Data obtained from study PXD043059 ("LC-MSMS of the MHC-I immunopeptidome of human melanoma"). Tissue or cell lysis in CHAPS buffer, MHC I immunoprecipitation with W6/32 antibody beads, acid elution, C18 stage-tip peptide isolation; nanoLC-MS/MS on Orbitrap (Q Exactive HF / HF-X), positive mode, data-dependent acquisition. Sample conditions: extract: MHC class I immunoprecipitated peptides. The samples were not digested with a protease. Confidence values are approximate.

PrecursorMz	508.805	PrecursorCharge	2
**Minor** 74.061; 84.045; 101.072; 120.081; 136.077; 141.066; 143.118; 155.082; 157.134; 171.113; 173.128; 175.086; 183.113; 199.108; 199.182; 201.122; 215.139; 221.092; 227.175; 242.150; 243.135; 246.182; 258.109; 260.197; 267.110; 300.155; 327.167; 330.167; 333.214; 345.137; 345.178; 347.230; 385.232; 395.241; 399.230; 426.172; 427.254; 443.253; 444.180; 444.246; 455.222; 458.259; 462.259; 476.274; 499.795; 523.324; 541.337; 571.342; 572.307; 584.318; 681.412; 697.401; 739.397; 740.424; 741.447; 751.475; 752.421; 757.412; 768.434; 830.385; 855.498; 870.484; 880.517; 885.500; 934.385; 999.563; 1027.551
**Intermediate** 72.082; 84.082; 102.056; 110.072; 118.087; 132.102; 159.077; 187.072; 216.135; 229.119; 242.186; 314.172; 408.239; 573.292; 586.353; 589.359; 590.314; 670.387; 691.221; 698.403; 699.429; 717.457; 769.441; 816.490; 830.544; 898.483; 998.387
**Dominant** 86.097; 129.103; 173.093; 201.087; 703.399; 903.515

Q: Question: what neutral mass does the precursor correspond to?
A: Take the m/z, subtract 1.00728, multiply what remains by 2, and you get 1015.595 Da.

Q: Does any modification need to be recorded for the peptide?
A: No reportable modification.

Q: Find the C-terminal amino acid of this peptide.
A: Leucine or isoleucine, L/I.

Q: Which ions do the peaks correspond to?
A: 132.102: y1, 260.197: y2, 347.230: y3, 476.274: y4, 589.359: y5, 717.457: y6, 830.544: y7, 187.072: b2, 300.155: b3, 541.337: b5, 670.387: b6, 757.412: b7, 885.500: b8, 443.253: b8²⁺, 242.186: y2-H2O, 458.259: y4-H2O, 571.342: y5-H2O, 699.429: y6-H2O, 523.324: b5-H2O, 739.397: b7-H2O, 159.077: a2, 499.795: precursor-H2O²⁺, 327.167: internal-ESK-H2O, 330.167: internal-IES, 345.178: internal-ESK, 84.045: E-H2O immonium, 84.082: K-NH3 immonium, 86.097: L/I immonium, 102.056: E immonium

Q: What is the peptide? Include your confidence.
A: GELKIESKI
Est. probability: 0.99

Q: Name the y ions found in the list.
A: y1, y2, y3, y4, y5, y6 and y7.